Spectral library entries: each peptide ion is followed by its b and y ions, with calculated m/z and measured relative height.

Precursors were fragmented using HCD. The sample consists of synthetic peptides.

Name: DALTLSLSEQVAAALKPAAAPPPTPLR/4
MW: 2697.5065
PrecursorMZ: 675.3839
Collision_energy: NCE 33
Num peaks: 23
175.119 100 y1
187.071 14 b2
292.182 3 y5++
300.155 11 b3
340.708 25 y6++
385.256 7 y3
389.235 34 y7++
401.203 10 b4
514.287 3 b5
583.356 25 y5
601.319 2 b6
608.364 2 y12++
680.409 44 y6
735.943 3 y15++
771.462 7 y16++
777.462 25 y7
820.996 4 y17++
919.536 3 y9
990.573 5 y10
993.063 5 y20++
1087.626 31 y11
1093.121 3 y22++
1215.721 5 y12

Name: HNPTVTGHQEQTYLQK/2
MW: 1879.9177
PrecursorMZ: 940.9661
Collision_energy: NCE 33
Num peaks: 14
147.113 5 y1
252.109 100 b2
275.171 7 y2
388.255 8 y3
551.319 6 y4
665.810 8 b12++
747.342 10 b13++
815.415 6 y14++
872.437 6 y15++
909.468 5 y7
1174.585 4 y9
1231.607 8 y10
1332.654 9 y11
1629.823 31 y14

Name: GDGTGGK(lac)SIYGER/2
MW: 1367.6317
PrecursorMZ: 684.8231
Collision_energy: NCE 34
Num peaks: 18
173.056 14 b2
175.119 24 y1
230.077 8 b3
304.162 4 y2
331.125 6 b4
361.183 41 y3
388.146 3 b5
462.743 3 y7++
524.246 55 y4
598.799 2 y11++
637.330 26 y5
645.284 2 b7
724.362 100 y6
924.479 22 y7
981.500 44 y8
1038.521 100 y9
1139.569 6 y10
1196.591 7 y11

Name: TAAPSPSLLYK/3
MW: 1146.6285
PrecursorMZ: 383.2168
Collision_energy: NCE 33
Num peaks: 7
147.113 71 y1
173.092 5 b2
310.176 100 y2
423.260 39 y3
488.279 96 y9++
536.344 12 y4
623.376 8 y5

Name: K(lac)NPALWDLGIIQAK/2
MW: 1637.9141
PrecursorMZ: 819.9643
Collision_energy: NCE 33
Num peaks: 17
147.113 17 y1
218.150 23 y2
315.166 100 b2
346.208 26 y3
412.219 20 b3
459.293 56 y4
483.256 27 b4
572.377 13 y5
596.340 12 b5
629.398 47 y6
662.885 10 y12++
742.482 40 y7
857.509 57 y8
1043.588 89 y9
1156.672 44 y10
1227.710 16 y11
1324.762 83 y12

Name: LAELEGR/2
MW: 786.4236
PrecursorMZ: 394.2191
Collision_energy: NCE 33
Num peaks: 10
175.119 32 y1
185.128 35 b2
232.140 49 y2
314.171 8 b3
361.183 26 y3
427.255 2 b4
474.267 57 y4
556.298 1 b5
603.310 95 y5
674.347 100 y6

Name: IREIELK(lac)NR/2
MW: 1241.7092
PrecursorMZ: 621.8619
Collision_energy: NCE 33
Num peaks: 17
175.119 58 y1
270.192 17 b2
289.162 12 y2
399.235 11 b3
477.785 2 b7++
487.269 4 y7++
489.278 12 y3
512.319 8 b4
565.320 18 y8++
602.362 47 y4
641.362 47 b5
731.405 38 y5
754.446 31 b6
844.489 42 y6
954.562 38 b7
973.531 100 y7
1068.605 33 b8

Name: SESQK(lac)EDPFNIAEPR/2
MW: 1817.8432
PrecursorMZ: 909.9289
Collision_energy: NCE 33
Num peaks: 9
175.119 42 y1
217.082 21 b2
272.172 66 y2
472.251 24 y4
472.253 24 y8++
943.500 100 y8
1058.526 39 y9
1187.569 25 y10
1515.744 28 y12

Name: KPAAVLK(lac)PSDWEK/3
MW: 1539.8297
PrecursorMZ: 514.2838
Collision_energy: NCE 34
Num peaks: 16
147.113 34 y1
226.155 5 b2
276.155 8 y2
297.192 3 b3
368.229 7 b4
381.177 18 y6++
462.235 17 y3
467.298 28 b5
481.235 3 y7++
577.262 9 y4
580.382 39 b6
658.348 3 y11++
664.294 20 y5
761.346 100 y6
780.498 5 b7
961.463 3 y7

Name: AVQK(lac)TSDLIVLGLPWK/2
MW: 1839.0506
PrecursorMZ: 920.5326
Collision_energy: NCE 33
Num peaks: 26
147.113 4 y1
171.113 17 b2
299.171 21 b3
333.192 15 y2
430.245 100 y3
499.287 13 b4
543.329 11 y4
564.319 1 b10++
600.350 27 y5
687.367 1 b6
713.434 25 y6
771.451 1 y13++
802.394 3 b7
812.503 22 y7
915.478 5 b8
925.587 13 y8
1028.562 3 b9
1038.671 8 y9
1127.631 2 b10
1153.698 7 y10
1240.715 20 b11
1240.730 20 y11
1297.736 1 b12
1341.778 28 y12
1541.894 11 y13
1669.952 1 y14

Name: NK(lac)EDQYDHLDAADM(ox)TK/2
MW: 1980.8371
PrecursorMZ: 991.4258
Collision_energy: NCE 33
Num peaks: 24
147.113 21 y1
248.160 35 y2
315.166 100 b2
395.196 26 y3
444.209 33 b3
510.223 20 y4
559.236 20 b4
581.260 12 y5
652.297 33 y6
687.294 7 b5
767.324 20 y7
794.332 6 b13++
834.346 11 y14++
850.358 8 b6
880.408 16 y8
965.385 9 b7
1017.467 23 y9
1102.444 10 b8
1132.494 12 y10
1215.528 9 b9
1295.557 13 y11
1330.555 24 b10
1401.592 13 b11
1587.656 21 b13

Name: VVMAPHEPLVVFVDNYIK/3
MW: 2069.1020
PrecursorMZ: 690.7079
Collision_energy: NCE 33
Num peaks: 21
147.113 30 y1
199.144 59 b2
260.197 22 y2
330.185 10 b3
423.260 9 y3
537.294 22 b10++
537.303 22 y4
652.330 50 y5
751.398 61 y6
764.376 36 b7
835.451 19 y14++
861.429 9 b8
898.467 100 y7
974.513 94 b9
986.024 7 y17++
997.535 42 y8
1073.581 70 b10
1096.604 10 y9
1172.650 29 b11
1306.741 77 y11
1435.783 13 y12